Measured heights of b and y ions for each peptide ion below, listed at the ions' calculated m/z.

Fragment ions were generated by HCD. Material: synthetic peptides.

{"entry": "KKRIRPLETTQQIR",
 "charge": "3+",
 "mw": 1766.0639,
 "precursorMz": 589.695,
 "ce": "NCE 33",
 "ions": [[129.102, 100, "b2^2+"], [175.119, 31, "y1"], [341.745, 11, "b5^2+"], [511.335, 9, "b8^2+"], [543.301, 3, "y9^2+"], [544.320, 6, "y4"], [612.383, 6, "b10^2+"], [645.368, 6, "y5"], [676.412, 11, "b11^2+"], [677.894, 9, "y11^2+"], [740.441, 20, "b12^2+"], [746.416, 11, "y6"], [796.983, 9, "b13^2+"], [875.458, 6, "y7"], [1085.595, 3, "y9"]]}

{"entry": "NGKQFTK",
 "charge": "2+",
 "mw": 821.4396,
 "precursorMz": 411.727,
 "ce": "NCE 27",
 "ions": [[147.113, 54, "y1"], [172.072, 11, "b2"], [248.160, 30, "y2"], [300.167, 8, "b3"], [326.195, 15, "y5^2+"], [338.674, 1, "b6^2+"], [354.706, 100, "y6^2+"], [395.229, 25, "y3"], [428.225, 11, "b4"], [523.287, 58, "y4"], [575.294, 15, "b5"], [651.382, 30, "y5"], [676.341, 15, "b6"], [708.404, 91, "y6"]]}

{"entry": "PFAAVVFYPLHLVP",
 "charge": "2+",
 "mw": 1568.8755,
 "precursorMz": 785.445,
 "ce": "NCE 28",
 "ions": [[116.071, 41, "y1"], [215.139, 36, "y2"], [245.128, 59, "b2"], [316.166, 71, "b3"], [387.203, 100, "b4"], [486.271, 79, "b5"], [585.340, 43, "b6"], [621.837, 89, "b11^2+"], [675.419, 12, "y6"], [678.379, 78, "b12^2+"], [727.913, 31, "b13^2+"], [732.408, 19, "b7"], [838.482, 10, "y7"], [895.471, 17, "b8"], [985.551, 11, "y8"], [1084.619, 27, "y9"], [1105.608, 11, "b10"], [1183.687, 12, "y10"], [1242.667, 6, "b11"], [1325.762, 14, "y12"], [1454.819, 7, "b13"]]}

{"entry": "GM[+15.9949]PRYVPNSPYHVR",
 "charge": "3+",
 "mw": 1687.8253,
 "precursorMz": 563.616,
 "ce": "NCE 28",
 "ions": [[175.119, 8, "y1"], [205.064, 11, "b2"], [206.127, 3, "y3^2+"], [274.187, 7, "y2"], [287.658, 2, "y4^2+"], [311.144, 2, "b5^2+"], [336.185, 57, "y5^2+"], [360.679, 15, "b6^2+"], [379.701, 22, "y6^2+"], [409.205, 21, "b7^2+"], [411.246, 17, "y3"], [436.722, 2, "y7^2+"], [458.218, 2, "b4"], [466.226, 12, "b8^2+"], [485.249, 40, "y8^2+"], [509.742, 17, "b9^2+"], [534.783, 1, "y9^2+"], [558.269, 59, "b10^2+"], [574.310, 21, "y4"], [621.281, 10, "b5"], [671.362, 100, "y5"], [708.330, 3, "b12^2+"], [720.350, 76, "b6"], [742.891, 45, "y12^2+"], [757.864, 1, "b13^2+"], [758.394, 29, "y6"], [817.403, 1, "b7"], [872.437, 14, "y7"], [931.445, 18, "b8"], [969.490, 20, "y8"], [1018.477, 16, "b9"]]}

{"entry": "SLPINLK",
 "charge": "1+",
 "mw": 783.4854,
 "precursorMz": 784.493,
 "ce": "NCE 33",
 "ions": [[147.113, 5, "y1"], [201.123, 4, "b2"], [260.197, 5, "y2"], [298.176, 14, "b3"], [374.240, 34, "y3"], [411.260, 3, "b4"], [487.324, 4, "y4"], [525.303, 7, "b5"], [584.377, 100, "y5"], [638.387, 7, "b6"], [697.461, 2, "y6"]]}

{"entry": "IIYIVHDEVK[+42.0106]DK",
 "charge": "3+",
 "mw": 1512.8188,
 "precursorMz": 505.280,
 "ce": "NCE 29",
 "ions": [[147.113, 4, "y1"], [227.175, 13, "b2"], [262.140, 5, "y2"], [390.239, 4, "b3"], [432.245, 5, "y3"], [456.725, 34, "y7^2+"], [506.259, 35, "y8^2+"], [531.314, 3, "y4"], [562.801, 15, "y9^2+"], [644.333, 100, "y10^2+"], [660.356, 5, "y5"], [700.875, 27, "y11^2+"], [775.383, 19, "y6"], [912.442, 27, "y7"], [1011.511, 19, "y8"], [1124.595, 3, "y9"]]}

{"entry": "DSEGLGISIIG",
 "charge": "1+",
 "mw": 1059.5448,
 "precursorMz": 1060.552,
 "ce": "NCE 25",
 "ions": [[389.130, 7, "b4"], [502.214, 25, "b5"], [559.236, 43, "b6"], [559.345, 11, "y6"], [672.320, 100, "b7"], [729.451, 7, "y8"], [759.352, 46, "b8"], [872.436, 53, "b9"], [985.520, 62, "b10"]]}

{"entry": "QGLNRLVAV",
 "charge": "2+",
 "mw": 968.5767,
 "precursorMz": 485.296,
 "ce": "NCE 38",
 "ions": [[118.086, 100, "y1"], [186.087, 20, "b2"], [189.123, 91, "y2"], [285.161, 9, "b5^2+"], [299.171, 6, "b3"], [341.703, 6, "b6^2+"], [391.238, 9, "b7^2+"], [426.756, 60, "b8^2+"], [557.377, 17, "y5"], [569.315, 34, "b5"], [671.420, 54, "y6"], [682.399, 34, "b6"], [781.468, 20, "b7"], [784.504, 54, "y7"], [841.525, 77, "y8"], [852.505, 14, "b8"]]}

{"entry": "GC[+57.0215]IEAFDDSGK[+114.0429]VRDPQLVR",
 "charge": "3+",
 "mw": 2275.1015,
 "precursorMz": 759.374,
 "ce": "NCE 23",
 "ions": [[175.119, 1, "y1"], [218.059, 39, "b2"], [331.143, 17, "b3"], [460.186, 11, "b4"], [491.793, 1, "y8^2+"], [531.223, 10, "b5"], [612.383, 14, "y5"], [641.373, 3, "y10^2+"], [678.292, 6, "b6"], [684.889, 11, "y11^2+"], [742.402, 12, "y12^2+"], [793.319, 2, "b7"], [799.916, 36, "y13^2+"], [832.870, 4, "b14^2+"], [873.450, 75, "y14^2+"], [908.969, 80, "y15^2+"], [973.490, 100, "y16^2+"], [1030.032, 45, "y17^2+"]]}

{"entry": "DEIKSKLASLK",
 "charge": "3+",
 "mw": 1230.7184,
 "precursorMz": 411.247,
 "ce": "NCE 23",
 "ions": [[147.113, 10, "y1"], [245.077, 35, "b2"], [260.197, 2, "y2"], [266.179, 13, "y5^2+"], [330.226, 3, "y6^2+"], [347.229, 11, "y3"], [351.195, 2, "b6^2+"], [358.161, 4, "b3"], [373.742, 8, "y7^2+"], [407.737, 14, "b7^2+"], [418.266, 32, "y4"], [437.790, 28, "y8^2+"], [443.256, 2, "b8^2+"], [486.772, 1, "b9^2+"], [494.332, 100, "y9^2+"], [531.350, 14, "y5"], [543.314, 4, "b10^2+"], [558.853, 8, "y10^2+"], [573.288, 2, "b5"], [701.383, 7, "b6"], [746.477, 7, "y7"]]}

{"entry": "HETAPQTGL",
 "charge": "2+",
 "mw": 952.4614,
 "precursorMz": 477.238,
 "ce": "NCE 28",
 "ions": [[132.102, 28, "y1"], [189.123, 56, "y2"], [267.109, 21, "b2"], [268.627, 8, "b5^2+"], [290.171, 42, "y3"], [332.656, 19, "b6^2+"], [368.156, 10, "b3"], [383.180, 16, "b7^2+"], [411.691, 2, "b8^2+"], [418.230, 1, "y4"], [439.194, 100, "b4"], [515.282, 11, "y5"], [536.246, 15, "b5"], [664.305, 87, "b6"], [765.353, 24, "b7"], [822.374, 22, "b8"]]}

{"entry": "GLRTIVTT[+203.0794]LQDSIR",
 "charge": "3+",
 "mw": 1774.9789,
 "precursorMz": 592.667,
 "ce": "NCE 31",
 "ions": [[171.113, 2, "b2"], [175.119, 24, "y1"], [271.176, 4, "b5^2+"], [288.203, 3, "y2"], [327.214, 15, "b3"], [366.206, 4, "y6^2+"], [375.235, 84, "y3"], [428.262, 3, "b4"], [490.262, 42, "y4"], [541.346, 13, "b5"], [618.321, 100, "y5"], [640.414, 49, "b6"], [731.405, 40, "y6"], [741.462, 29, "b7"], [1045.589, 9, "b8"], [1158.673, 4, "b9"]]}

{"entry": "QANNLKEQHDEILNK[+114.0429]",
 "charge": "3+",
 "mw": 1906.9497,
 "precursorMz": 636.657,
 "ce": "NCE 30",
 "ions": [[200.103, 15, "b2"], [261.156, 100, "y1"], [375.199, 48, "y2"], [428.189, 4, "b4"], [488.283, 12, "y3"], [532.268, 6, "b9^2+"], [589.781, 10, "b10^2+"], [654.302, 52, "b11^2+"], [710.844, 40, "b12^2+"], [767.386, 26, "b13^2+"], [797.913, 10, "y12^2+"], [798.410, 16, "b7"], [824.408, 72, "b14^2+"], [845.436, 6, "y6"], [854.934, 12, "y13^2+"], [890.453, 8, "y14^2+"]]}